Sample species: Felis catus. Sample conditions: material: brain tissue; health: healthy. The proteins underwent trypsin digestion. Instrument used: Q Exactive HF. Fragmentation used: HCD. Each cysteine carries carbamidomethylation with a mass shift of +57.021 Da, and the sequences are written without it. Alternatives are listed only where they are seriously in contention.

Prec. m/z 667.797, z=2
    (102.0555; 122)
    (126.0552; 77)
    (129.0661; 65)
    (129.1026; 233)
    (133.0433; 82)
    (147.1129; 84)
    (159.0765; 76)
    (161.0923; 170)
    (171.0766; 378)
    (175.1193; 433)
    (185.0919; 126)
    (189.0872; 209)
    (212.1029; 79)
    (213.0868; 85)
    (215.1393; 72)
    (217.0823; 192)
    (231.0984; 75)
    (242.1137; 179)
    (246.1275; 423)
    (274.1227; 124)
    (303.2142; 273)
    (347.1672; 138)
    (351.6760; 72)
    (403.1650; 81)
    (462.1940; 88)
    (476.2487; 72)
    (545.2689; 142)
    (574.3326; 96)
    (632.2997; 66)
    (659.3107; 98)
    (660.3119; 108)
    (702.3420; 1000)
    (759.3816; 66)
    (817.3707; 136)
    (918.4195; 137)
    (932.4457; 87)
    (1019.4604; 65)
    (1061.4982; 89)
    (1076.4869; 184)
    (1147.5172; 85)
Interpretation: TDADTAQAVDGDR
Chance of being right: 99%
Alternative assignments: -
Modified residues: none
Elemental formula: C51H83N17O25
From protein: Amphiphysin (AMPH, A0ABI7X3D8)
Residues: 1088-1100
Protein's organism: Felis catus
Order not shown by the fragments: T1-D2, A3-D4, T5-Q7, A8-V9, G11-D12
Peak identities: 175.1193 (y1), 189.0872 (a2), 217.0823 (b2), 347.1672 (y3), 462.1940 (y4), 632.2997 (y6), 932.4457 (y9)
Probably co-isolated: TSAGTTDPEEATR, charge 2, m/z 668.31; its peaks: 476.2487 (y4), 702.3420 (y6), 817.3707 (y7), 918.4195 (y8), 1019.4604 (y9), 1076.4869 (y10), 1147.5172 (y11)